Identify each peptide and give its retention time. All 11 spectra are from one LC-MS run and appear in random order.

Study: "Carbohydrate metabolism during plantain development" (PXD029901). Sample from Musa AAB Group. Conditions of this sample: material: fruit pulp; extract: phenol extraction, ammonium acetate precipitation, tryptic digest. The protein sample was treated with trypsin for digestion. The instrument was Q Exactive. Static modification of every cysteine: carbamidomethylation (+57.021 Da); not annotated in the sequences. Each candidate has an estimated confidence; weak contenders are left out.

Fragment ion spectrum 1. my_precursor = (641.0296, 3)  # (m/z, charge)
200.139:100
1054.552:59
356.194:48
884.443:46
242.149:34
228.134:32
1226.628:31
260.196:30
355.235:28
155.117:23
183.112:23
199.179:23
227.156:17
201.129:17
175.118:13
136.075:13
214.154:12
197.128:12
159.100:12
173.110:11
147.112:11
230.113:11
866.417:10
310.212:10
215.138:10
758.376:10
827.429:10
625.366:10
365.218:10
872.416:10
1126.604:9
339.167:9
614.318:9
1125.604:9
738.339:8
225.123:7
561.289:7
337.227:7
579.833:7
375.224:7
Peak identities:
y_1: 147.11
y_2: 260.20
y_3: 375.22
y_5: 625.37
y_7: 827.43
y_8: 884.44
y_10: 1054.55
y_11: 1125.60
y_12: 1226.63
b_2: 228.13
b_3: 356.19
b_3-NH3: 339.17
a_2: 200.14
int. LT-H2O: 197.13
int. LQ-CO: 214.15
int. LT: 215.14
int. TAG: 230.11
int. LQ: 242.15
int. LQL: 355.24
y_11+i: 1126.60
Top candidate: NLQLLLTAGIGSDHIDLK 99%
Elution time: 38.3 minutes

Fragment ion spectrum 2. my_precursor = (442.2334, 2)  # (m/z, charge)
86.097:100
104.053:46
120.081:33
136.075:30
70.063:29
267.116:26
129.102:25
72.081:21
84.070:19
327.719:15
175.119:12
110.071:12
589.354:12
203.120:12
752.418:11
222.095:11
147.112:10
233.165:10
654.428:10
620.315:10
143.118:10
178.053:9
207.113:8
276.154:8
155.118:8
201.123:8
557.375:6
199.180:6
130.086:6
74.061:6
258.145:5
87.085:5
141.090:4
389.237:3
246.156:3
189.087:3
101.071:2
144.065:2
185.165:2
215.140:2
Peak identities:
y_1: 147.11
y_2: 276.15
y_3: 389.24
y_5: 589.35
y_6: 752.42
y_1-H2O: 129.10
y_1-NH3: 130.09
y_2-H2O: 258.15
a_2: 267.12
int. SL: 201.12
immonium L/I: 86.10
immonium M: 104.05
immonium Y: 136.08
Top candidate: MYSLIEK 95%
Elution time: 28.7 minutes

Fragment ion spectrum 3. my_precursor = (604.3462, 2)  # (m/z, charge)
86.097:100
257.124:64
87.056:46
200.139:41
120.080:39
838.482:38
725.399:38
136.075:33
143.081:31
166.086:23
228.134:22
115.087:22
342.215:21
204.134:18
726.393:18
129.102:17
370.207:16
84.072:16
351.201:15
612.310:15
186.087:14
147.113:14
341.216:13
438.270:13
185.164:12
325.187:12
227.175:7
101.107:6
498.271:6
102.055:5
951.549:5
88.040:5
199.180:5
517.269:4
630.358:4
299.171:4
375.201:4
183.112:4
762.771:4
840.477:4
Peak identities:
y_1: 147.11
y_2: 204.13
y_3: 351.20
y_4: 498.27
y_5: 612.31
y_6: 725.40
y_7: 838.48
b_2: 143.08
b_3: 257.12
b_4: 370.21
y_1-H2O: 129.10
a_2: 115.09
a_4: 342.22
int. AN: 186.09
int. II-CO: 199.18
int. NI-CO: 200.14
int. II: 227.18
int. NI: 228.13
int. ANI: 299.17
int. NII: 341.22
int. LNF: 375.20
immonium L/I: 86.10
immonium N: 87.06
immonium K: 101.11
immonium F: 120.08
Top candidate: AANIILNFFGK 99%
Elution time: 40.2 minutes

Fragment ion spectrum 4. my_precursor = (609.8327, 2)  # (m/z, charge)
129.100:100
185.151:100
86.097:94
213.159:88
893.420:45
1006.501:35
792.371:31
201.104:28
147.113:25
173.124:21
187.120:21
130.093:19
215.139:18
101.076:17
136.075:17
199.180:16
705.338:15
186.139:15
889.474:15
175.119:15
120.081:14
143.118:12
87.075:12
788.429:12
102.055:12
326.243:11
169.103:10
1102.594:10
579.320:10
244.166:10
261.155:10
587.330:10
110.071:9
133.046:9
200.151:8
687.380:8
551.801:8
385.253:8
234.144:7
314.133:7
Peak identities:
y_1: 147.11
y_2: 234.14
y_7: 705.34
y_8: 792.37
y_9: 893.42
y_10: 1006.50
b_2: 213.16
b_3: 326.24
immonium L/I: 86.10
immonium E: 102.06
Top candidate: VLLTSGGDEISK 98%
Elution time: 27.9 minutes

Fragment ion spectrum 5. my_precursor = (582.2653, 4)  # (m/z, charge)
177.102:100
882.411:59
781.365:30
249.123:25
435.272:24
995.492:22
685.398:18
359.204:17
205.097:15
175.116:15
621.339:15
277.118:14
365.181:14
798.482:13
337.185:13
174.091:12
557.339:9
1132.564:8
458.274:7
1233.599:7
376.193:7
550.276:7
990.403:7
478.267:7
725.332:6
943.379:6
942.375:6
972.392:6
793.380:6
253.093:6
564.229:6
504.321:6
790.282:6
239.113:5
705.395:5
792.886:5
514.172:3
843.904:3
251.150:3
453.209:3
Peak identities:
y_1: 175.12
y_3: 435.27
y_5: 621.34
y_6: 781.37
y_7: 882.41
y_8: 995.49
y_9: 1132.56
y_10: 1233.60
y_13^2: 792.89
b_2: 205.10
a_2: 177.10
int. TH: 239.11
int. FE-CO: 249.12
int. HL: 251.15
int. HD: 253.09
int. FE: 277.12
int. THDV: 453.21
int. CTHD: 514.17
Top candidate: GFFECTHDVTHLTCADFLR 99%
Elution time: 35.7 minutes

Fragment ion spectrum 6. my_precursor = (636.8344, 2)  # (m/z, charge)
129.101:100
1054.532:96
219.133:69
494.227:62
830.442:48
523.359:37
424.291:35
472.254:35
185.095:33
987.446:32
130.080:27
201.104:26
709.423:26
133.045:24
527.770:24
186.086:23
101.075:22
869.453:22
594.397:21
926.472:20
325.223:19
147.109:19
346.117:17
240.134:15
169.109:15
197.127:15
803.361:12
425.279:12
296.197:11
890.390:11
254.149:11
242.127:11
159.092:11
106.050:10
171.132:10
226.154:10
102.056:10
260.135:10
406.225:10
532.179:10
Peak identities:
y_1: 106.05
y_2: 219.13
b_2: 226.15
b_3: 325.22
b_4: 424.29
b_5: 523.36
b_6: 594.40
b_7: 709.42
b_8: 869.45
b_9: 926.47
b_10: 1054.53
b_10^2: 527.77
int. PVV: 296.20
int. CGQ: 346.12
Top candidate: KPVVVADCGQLS 99%
Elution time: 26.8 minutes

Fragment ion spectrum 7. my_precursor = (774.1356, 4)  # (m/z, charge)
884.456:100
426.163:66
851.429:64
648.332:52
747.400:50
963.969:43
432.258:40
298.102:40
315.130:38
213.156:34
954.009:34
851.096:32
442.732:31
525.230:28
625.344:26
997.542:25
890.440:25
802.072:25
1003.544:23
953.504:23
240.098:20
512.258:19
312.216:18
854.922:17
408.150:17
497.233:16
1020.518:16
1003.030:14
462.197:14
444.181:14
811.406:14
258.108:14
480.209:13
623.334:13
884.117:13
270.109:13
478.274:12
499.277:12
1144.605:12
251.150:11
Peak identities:
y_4: 432.26
y_6: 648.33
y_7: 747.40
y_8: 884.46
y_8^2: 442.73
y_9: 997.54
y_9^2: 499.28
y_10: 1144.61
y_11^2: 623.33
y_14^2: 811.41
y_15^2: 854.92
y_16^2: 890.44
y_17^2: 963.97
y_18^2: 1020.52
y_22^3: 802.07
y_23^3: 851.10
y_24^3: 884.12
b_3-H2O: 298.10
b_4-H2O: 426.16
b_5-H2O: 525.23
int. EQ-H2O: 240.10
int. HI: 251.15
int. EQ: 258.11
int. GEQ: 315.13
y_23^3+i: 851.43
Top candidate: EGEQVFGVAHIFASFNDTFIHVTDLSGR 99%
Elution time: 43.3 minutes

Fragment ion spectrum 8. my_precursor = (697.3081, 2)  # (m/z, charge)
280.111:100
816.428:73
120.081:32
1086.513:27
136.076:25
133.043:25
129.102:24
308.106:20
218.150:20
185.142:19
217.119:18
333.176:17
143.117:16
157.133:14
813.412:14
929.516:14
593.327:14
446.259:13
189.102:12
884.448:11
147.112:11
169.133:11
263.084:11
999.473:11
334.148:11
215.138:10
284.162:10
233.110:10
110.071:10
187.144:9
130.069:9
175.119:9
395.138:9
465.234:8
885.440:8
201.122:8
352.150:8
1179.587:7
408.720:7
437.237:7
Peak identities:
y_1: 147.11
y_2: 218.15
y_3: 333.18
y_4: 446.26
y_5: 593.33
y_7: 813.41
y_8: 884.45
y_9: 999.47
y_10: 1086.51
b_2: 308.11
b_3: 395.14
y_1-H2O: 129.10
y_2-NH3: 201.12
a_1: 133.04
a_2: 280.11
immonium F: 120.08
immonium Y: 136.08
Top candidate: CFSDAGYFIDAK 99%
Elution time: 34.2 minutes

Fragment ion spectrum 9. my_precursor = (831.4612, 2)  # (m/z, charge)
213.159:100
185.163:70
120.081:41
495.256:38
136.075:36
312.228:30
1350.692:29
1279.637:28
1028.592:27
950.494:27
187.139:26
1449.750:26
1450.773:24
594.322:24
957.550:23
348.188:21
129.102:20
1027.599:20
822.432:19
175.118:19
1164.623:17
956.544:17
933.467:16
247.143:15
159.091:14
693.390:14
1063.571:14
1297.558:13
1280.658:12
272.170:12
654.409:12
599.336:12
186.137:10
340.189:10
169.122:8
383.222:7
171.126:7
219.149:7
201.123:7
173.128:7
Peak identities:
y_4: 348.19
y_5: 495.26
y_6: 594.32
y_7: 693.39
y_8: 822.43
y_9: 950.49
y_10: 1063.57
y_11: 1164.62
y_12: 1279.64
y_13: 1350.69
y_14: 1449.75
b_2: 213.16
b_3: 312.23
b_6: 599.34
y_1-H2O: 129.10
y_9-NH3: 933.47
a_2: 185.16
int. VF-CO: 219.15
int. VF: 247.14
immonium F: 120.08
Top candidate: IVVADTLQEVVFGSGK 99%
Elution time: 39.9 minutes

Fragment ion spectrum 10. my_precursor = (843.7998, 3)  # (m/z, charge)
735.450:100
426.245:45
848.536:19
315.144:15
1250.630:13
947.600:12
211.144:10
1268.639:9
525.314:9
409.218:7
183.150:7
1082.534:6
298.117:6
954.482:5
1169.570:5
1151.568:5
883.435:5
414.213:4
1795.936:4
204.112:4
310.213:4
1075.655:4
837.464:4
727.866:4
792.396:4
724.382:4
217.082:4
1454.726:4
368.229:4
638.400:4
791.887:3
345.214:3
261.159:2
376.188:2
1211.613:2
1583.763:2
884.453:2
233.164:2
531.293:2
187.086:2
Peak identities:
y_4: 426.25
y_5: 525.31
y_6: 638.40
y_7: 735.45
y_7^2: 368.23
y_8: 848.54
y_9: 947.60
y_10: 1075.66
b_2: 261.16
b_3: 376.19
b_7: 883.44
b_8: 954.48
b_10: 1082.53
b_11: 1169.57
b_12: 1268.64
b_13: 1454.73
b_13^2: 727.87
b_14^2: 791.89
y_4-NH3: 409.22
b_11-H2O: 1151.57
b_12-H2O: 1250.63
a_2: 233.16
int. LP-CO: 183.15
int. LP: 211.14
int. VLP: 310.21
int. WQ: 315.14
int. VWQ: 414.21
b_14^2+i: 792.40
Top candidate: FLDWLHAAGASVWQVLPLVPPGR 99%
Elution time: 43.9 minutes

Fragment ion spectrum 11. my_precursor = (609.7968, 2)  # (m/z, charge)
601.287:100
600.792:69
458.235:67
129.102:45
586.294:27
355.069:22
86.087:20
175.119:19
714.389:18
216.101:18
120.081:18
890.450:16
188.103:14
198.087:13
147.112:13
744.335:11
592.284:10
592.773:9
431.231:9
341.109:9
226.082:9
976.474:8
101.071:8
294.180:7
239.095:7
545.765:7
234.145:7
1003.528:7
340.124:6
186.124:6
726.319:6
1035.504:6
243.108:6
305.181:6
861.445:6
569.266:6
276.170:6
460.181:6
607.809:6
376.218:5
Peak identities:
y_1: 175.12
y_4: 458.24
y_5: 586.29
y_6: 714.39
y_7: 861.45
y_7^2: 431.23
y_8: 976.47
y_9^2: 545.77
b_2: 243.11
y_5-NH3: 569.27
b_2-NH3: 226.08
b_3-H2O: 340.12
b_3-NH3: 341.11
b_6-NH3: 744.34
a_1: 101.07
parent-H2O^2: 600.79
parent-NH3^2: 601.29
int. FK: 276.17
immonium F: 120.08
Top candidate: QNDFKQPGER 99%
Elution time: 17.1 minutes